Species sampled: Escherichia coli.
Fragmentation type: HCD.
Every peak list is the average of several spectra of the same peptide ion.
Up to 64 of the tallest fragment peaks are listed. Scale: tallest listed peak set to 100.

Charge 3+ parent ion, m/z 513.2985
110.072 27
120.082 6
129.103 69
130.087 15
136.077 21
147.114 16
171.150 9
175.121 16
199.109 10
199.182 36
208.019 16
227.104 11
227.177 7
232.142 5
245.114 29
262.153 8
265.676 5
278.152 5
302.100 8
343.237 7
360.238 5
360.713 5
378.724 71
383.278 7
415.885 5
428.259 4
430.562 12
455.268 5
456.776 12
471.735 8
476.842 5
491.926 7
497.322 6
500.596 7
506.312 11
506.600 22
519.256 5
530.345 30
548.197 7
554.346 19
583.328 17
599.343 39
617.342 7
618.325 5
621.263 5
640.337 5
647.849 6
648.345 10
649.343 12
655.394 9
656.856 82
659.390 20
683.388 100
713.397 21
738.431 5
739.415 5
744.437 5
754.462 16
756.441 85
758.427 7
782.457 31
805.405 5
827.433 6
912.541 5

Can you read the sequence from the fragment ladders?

The 3+ precursor ion, m/z 513.2985, has neutral mass 1536.874 Da.

y-ion ladder, read starting at the C-terminus, from H2O plus a proton (19.018):
y1 175.121: +156.103 = R
y2 232.142: +57.021 = G
y3 360.238: +128.096 = K
y5 530.345: +170.107 = a gap consistent with A + V, or G + L/I
y6 659.390: +129.045 = E
y7 756.441: +97.051 = P
Subtracting the last y ion from MH+: 781.44 = a gap, not read here

The b ladder begins at 1.007 (a proton) and is read from the N-terminus:
b? 383.278: +382.271 = a gap, not read here
b? 497.322: +114.044 = N
b? 554.346: +57.024 = G
b? 683.388: +129.042 = E
b? 782.457: +99.069 = V

Result: <382.271>NGEVPE<170.107>KGR, incomplete where a mass is shown.

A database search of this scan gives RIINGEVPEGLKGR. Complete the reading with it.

The gap of 382.271 is RII, calculated 382.269.
The gap of 170.107 is GL, calculated 170.106.
Peptide mass: 1536.874 Da (calculated).

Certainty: 0.99
Assigned peaks: 175.121 y1, 232.142 y2, 360.238 y3, 530.345 y5, 265.676 y5++, 659.390 y6, 756.441 y7, 378.724 y7++, 428.259 y8++, 383.278 b3, 497.322 b4, 554.346 b5, 683.388 b6, 782.457 b7, 738.431 y7-H2O, 739.415 y7-NH3, 655.394 a6, 754.462 a7